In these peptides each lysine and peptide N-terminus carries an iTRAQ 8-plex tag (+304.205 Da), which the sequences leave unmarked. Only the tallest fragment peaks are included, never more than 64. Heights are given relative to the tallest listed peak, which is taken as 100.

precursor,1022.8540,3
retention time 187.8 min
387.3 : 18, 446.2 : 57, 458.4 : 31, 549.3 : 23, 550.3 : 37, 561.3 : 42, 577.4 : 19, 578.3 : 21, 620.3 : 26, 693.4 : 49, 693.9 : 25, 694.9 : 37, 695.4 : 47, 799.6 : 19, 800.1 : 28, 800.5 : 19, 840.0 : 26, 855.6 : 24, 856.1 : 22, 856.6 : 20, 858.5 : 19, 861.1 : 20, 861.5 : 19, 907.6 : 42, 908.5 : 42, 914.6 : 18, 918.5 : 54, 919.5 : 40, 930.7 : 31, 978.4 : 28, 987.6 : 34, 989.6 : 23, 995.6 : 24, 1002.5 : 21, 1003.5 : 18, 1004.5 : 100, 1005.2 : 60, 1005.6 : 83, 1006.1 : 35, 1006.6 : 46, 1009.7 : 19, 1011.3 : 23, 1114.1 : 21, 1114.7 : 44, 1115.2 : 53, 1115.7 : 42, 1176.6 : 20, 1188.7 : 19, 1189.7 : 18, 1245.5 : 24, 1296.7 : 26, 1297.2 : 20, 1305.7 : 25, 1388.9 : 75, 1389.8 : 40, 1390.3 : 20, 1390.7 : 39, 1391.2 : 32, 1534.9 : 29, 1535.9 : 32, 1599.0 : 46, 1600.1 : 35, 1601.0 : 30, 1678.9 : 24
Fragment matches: 387.3 = y3 +VLR; 458.4 = y4 +A; 914.6 = y8; 1176.6 = y10 +FD; 1388.9 = y12 +PD; 694.9 = y12^2+; 861.1 = y16^2+; 930.7 = b5; 1245.5 = b8 +DSI; 1534.9 = b11 +TGM; 1678.9 = b13 +GS; 840.0 = b13^2+; 1390.3 = b23^2+; 1002.5 = y19-H2O^2+; 1114.7 = b7-H2O; 1389.8 = y12 isotope; 1535.9 = b11 isotope
Best hit: WQVLVDSITGMGSPDFDNQTLAVLR
Conf.: probable, 90%
Molecular formula: C129[13C]7H216N35[15N]O42S; Error: -12.9 ppm; Bonds covered: 10 of 24

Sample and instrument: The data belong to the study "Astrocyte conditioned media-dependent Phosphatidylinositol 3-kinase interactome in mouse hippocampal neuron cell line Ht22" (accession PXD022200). Biological source: Mus musculus. Protein digestion was performed with trypsin. The spectra come from Orbitrap Fusion, and fragmentation was by CID. The fragment scans are low resolution (about ±0.5 m/z).